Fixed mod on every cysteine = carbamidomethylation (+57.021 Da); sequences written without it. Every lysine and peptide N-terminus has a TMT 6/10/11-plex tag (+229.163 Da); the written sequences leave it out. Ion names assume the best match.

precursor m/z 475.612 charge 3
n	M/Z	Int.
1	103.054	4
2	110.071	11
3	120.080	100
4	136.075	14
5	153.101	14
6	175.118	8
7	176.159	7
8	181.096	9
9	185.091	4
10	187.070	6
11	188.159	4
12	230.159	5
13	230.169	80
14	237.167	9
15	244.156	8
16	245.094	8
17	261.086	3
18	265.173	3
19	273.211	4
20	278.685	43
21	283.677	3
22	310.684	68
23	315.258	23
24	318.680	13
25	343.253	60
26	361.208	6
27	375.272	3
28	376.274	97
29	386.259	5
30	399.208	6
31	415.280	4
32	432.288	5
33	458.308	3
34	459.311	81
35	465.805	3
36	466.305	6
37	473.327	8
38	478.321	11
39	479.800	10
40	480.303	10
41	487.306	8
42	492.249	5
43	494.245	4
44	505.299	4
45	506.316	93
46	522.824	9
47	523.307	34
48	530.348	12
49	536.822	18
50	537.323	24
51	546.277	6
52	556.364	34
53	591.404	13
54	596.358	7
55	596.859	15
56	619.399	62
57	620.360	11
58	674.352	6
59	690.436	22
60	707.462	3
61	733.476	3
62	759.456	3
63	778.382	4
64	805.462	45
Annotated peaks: 376.274 -> y1, 523.307 -> y2, 620.360 -> y3, 310.684 -> y3++, 343.253 -> b1, 506.316 -> b2, 619.399 -> b3, 690.436 -> b4, 805.462 -> b5, 459.311 -> y2-CH4SO, 505.299 -> y2-H2O, 556.364 -> y3-CH4SO, 278.685 -> y3-CH4SO++, 315.258 -> a1, 478.321 -> a2, 591.404 -> a3, 187.070 -> AD internal, 245.094 -> PM[+15.9949] internal, 136.075 -> immonium Y, 230.169 -> cleaved tag
Candidate sequences:
  LYLADPM[+15.9949]K (confident)
Mods: oxidation on M7 | Molecular formula: C60[13C]8H111N11[15N]2O17S | Monoisotopic mass: 1423.8151 Da | Bonds covered: 7 of 7 | Protein: Signal recognition particle 9 kDa protein (SRP9, P49458) | Protein's organism: Homo sapiens | Observed mass: 1423.814 Da

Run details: The specimen is from Homo sapiens. The sample: strain: A549; material: cells; time: 3 days after transfection; medium: DMEM with 10% fetal calf serum; mixed conditions: siControl and siKMT9alpha knock-down, 4 replicates each. Protease used: trypsin. Spectra were recorded on Q Exactive using HCD fragmentation.